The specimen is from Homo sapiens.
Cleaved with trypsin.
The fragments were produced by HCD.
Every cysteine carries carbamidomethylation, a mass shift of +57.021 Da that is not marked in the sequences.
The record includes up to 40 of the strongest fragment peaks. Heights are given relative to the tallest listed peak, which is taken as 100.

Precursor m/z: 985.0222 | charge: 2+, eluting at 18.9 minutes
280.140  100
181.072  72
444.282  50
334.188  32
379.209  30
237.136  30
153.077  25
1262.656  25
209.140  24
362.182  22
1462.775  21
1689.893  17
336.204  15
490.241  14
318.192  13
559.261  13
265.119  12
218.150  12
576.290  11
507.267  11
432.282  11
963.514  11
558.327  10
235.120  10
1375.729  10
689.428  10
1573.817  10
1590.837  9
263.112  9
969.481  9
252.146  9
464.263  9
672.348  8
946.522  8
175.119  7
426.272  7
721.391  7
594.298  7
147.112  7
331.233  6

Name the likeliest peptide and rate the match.
(carb)-HVVQSISTQQEKETIAK (0.99)

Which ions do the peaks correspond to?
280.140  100 [b2]
181.072  72 [b1]
444.282  50 [none]
334.188  32 [none]
379.209  30 [b3]
237.136  30 [none]
153.077  25 [a1]
1262.656  25 [y11]
209.140  24 [none]
362.182  22 [none]
1462.775  21 [y13]
1689.893  17 [y15]
336.204  15 [none]
490.241  14 [b4-NH3]
318.192  13 [none]
559.261  13 [none]
265.119  12 [none]
218.150  12 [y2]
576.290  11 [b10++]
507.267  11 [b4]
432.282  11 [y4]
963.514  11 [none]
558.327  10 [none]
235.120  10 [none]
1375.729  10 [y12]
689.428  10 [none]
1573.817  10 [y14-NH3]
1590.837  9 [y14]
263.112  9 [none]
969.481  9 [none]
252.146  9 [a2]
464.263  9 [none]
672.348  8 [none]
946.522  8 [y8]
175.119  7 [none]
426.272  7 [none]
721.391  7 [none]
594.298  7 [b5]
147.112  7 [y1]
331.233  6 [y3]

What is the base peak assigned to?
The identity of the m/z 280.140 peak is b2: the first 2 residues (HV), charge 1+.

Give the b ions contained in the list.
b1, b2, b3, b4, b5 and b10.

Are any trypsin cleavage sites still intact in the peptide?
1; cleavage was missed after K12.